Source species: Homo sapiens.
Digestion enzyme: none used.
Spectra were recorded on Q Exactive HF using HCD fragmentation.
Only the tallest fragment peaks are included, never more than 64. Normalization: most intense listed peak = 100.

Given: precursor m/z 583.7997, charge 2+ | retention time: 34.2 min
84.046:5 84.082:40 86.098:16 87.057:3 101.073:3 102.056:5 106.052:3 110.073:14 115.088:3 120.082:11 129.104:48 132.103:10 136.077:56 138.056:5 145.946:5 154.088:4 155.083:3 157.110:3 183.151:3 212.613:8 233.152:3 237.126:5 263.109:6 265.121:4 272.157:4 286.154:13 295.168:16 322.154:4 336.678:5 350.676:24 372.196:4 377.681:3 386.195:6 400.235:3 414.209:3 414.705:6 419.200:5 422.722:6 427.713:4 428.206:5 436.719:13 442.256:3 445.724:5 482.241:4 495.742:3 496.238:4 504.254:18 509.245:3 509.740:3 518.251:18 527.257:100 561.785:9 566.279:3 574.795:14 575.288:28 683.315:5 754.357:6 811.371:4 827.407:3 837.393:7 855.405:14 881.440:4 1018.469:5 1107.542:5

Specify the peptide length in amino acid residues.
Residue count: 9.

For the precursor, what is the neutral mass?
The value is 1165.585 Da, the product of (m/z − 1.00728) and 2.

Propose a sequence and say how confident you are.
REREEATYL
Confidence: 99%
Lower-ranked matches: -

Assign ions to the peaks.
imm. E-H2O: 84.046
imm. L/I: 86.098
imm. E: 102.056
y1: 132.103
imm. Y: 136.077
int. TY-CO: 237.126
int. TY: 265.121
b2: 286.154
y2: 295.168
b5++: 350.676
b6-NH3++: 377.681
b6++: 386.195
b7-H2O++: 427.713
b7-NH3++: 428.206
b7++: 436.719
b3: 442.256
b8-H2O++: 509.245
b8-NH3++: 509.740
b8++: 518.251
prec-H2O++: 574.795
prec-NH3++: 575.288
b5-NH3: 683.315
b6-NH3: 754.357
b7-NH3: 855.405
y7: 881.440
b8-NH3: 1018.469